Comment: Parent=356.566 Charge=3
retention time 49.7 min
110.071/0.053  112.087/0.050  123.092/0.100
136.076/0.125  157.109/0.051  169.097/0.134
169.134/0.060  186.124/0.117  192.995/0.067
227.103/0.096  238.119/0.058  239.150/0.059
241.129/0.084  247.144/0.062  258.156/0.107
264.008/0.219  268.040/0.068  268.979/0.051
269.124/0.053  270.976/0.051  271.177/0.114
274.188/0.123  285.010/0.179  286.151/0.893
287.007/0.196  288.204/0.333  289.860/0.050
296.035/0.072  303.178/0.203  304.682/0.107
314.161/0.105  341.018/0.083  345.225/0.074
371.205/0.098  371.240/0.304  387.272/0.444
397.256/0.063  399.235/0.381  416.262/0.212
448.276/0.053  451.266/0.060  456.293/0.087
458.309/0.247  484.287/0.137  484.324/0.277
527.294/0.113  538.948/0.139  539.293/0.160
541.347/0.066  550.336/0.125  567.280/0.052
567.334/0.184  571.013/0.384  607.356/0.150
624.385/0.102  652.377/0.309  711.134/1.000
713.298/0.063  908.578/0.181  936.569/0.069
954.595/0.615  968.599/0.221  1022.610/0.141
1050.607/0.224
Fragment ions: 456.293 y8^2, 258.156 b2 +RT, 371.240 b3 +L, 186.124 b3^2, 541.347 b5 +GL, 271.177 b5^2, 397.256 y7-NH3^2, 241.129 b2-NH3, 112.087 R-NH3 immonium
Putative peptide: RTLGLRRPV
Match probability: 80%
Also possible: another sequence or form (prob. 20%)
Measured neutral mass: 1066.676 Da

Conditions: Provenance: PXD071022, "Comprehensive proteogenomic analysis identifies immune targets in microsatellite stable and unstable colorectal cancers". The sample analysed here came from Homo sapiens. Sample details: material: primary tumor tissue (colon); clinical group: colorectal adenocarcinoma; extract: HLA class I peptides (W6/32 immunoprecipitation). The experiment did not involve protease digestion of the sample. The instrument used was Orbitrap Ascend.